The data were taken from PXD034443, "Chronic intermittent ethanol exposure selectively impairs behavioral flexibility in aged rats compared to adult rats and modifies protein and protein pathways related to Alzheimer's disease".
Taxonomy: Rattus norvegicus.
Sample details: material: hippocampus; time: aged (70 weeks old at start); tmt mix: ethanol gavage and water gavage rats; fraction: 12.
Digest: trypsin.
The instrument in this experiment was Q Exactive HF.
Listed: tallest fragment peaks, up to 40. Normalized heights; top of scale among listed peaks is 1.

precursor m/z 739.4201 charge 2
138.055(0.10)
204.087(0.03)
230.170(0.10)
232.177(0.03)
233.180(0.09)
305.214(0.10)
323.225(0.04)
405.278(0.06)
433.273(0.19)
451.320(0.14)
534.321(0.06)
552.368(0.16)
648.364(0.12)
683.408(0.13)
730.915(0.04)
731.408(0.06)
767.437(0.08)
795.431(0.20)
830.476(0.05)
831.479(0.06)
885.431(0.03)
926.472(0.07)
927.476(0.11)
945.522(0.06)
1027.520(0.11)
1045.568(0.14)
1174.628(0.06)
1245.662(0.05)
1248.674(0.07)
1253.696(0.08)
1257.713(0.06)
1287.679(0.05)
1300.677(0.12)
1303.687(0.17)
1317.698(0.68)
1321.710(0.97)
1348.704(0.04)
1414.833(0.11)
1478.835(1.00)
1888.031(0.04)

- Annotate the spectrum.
  * 795.431 = b4
* 433.273 = b1
* 552.368 = y2
* 451.320 = y1
* 1045.568 = y6
* 683.408 = y3
* 648.364 = b3
* 1027.520 = b6
* 305.214 = cleaved tag
* 767.437 = a4
* 926.472 = b5
* 534.321 = b2
* 405.278 = a1
* 830.476 = y4

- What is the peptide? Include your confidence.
  (tmtpro)-QTNFMTK(tmtpro), 0.99